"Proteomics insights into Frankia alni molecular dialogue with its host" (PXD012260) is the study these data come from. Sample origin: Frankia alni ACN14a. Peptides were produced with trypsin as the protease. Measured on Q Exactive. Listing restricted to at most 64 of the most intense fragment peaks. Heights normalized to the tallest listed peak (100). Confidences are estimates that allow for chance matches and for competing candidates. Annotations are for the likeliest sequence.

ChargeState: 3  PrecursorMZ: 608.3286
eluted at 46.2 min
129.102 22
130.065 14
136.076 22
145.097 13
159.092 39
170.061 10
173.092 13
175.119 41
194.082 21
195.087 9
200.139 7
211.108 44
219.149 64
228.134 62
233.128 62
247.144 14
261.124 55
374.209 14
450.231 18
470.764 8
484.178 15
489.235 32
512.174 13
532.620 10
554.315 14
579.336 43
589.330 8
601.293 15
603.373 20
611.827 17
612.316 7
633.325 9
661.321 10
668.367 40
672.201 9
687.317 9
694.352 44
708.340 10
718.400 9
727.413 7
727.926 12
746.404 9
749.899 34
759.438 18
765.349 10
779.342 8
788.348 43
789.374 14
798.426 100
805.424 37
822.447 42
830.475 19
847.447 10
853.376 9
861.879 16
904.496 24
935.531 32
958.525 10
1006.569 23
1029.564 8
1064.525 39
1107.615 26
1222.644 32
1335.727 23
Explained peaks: 175.119 y1, 694.352 y6, 822.447 y7, 935.531 y8, 1006.569 y9, 1107.615 y10, 554.315 y10²⁺, 1222.644 y11, 611.827 y11²⁺, 1335.727 y12, 668.367 y12²⁺, 749.899 y13²⁺, 798.426 y14²⁺, 532.620 y14³⁺, 228.134 b2, 805.424 y7-NH3, 211.108 b2-NH3, 200.139 a2, 145.097 TA-CO internal, 173.092 TA internal, 233.128 PY-CO internal, 261.124 PY internal, 374.209 PYL internal, 489.235 PYLD internal, 661.321 PYLDTA internal, 136.076 imm Y
Peptide call: VQPYLDTALKDGAYIR
Match probability: 0.99
Calculated monoisotopic mass: 1821.9625 Da; Error: +0.8 ppm; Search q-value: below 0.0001; Observed mass: 1821.964 Da